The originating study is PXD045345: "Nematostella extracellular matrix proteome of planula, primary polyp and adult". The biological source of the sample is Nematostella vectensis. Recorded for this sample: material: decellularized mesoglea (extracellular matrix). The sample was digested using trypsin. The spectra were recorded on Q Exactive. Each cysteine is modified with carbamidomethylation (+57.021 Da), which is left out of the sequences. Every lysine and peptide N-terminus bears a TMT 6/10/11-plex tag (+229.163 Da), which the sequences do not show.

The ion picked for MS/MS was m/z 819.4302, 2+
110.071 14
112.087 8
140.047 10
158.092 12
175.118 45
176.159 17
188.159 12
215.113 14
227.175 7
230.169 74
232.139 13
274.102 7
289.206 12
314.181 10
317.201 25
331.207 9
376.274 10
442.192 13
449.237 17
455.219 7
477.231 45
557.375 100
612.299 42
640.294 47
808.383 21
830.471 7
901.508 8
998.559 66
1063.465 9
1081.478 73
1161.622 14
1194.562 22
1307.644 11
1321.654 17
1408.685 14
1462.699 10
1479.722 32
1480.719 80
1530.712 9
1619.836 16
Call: SCYPATGDLLVGR
Confidence: 0.99
Modifications: only the fixed ones; Calculated monoisotopic mass: 1636.8446 Da; Precursor error: +0.8 ppm; Cleavages seen: 10 of 12; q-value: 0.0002; Precursor neutral mass: 1636.846 Da
Interpreted peaks: 175.118 = y1+ | 232.139 = y2+ | 331.207 = y3+ | 557.375 = y5+ | 830.471 = y8+ | 901.508 = y9+ | 998.559 = y10+ | 1161.622 = y11+ | 1321.654 = y12+ | 317.201 = b1+ | 477.231 = b2+ | 640.294 = b3+ | 808.383 = b5+ | 1081.478 = b8+ | 1194.562 = b9+ | 1307.644 = b10+ | 158.092 = y1-NH3+ | 215.113 = y2-NH3+ | 314.181 = y3-NH3+ | 1063.465 = b8-H2O+ | 289.206 = a1+ | 449.237 = a2+ | 612.299 = a3+ | 227.175 = internal LL | 274.102 = internal TGD | 442.192 = internal PATGD | 112.087 = immonium R-NH3 | 230.169 = intact tag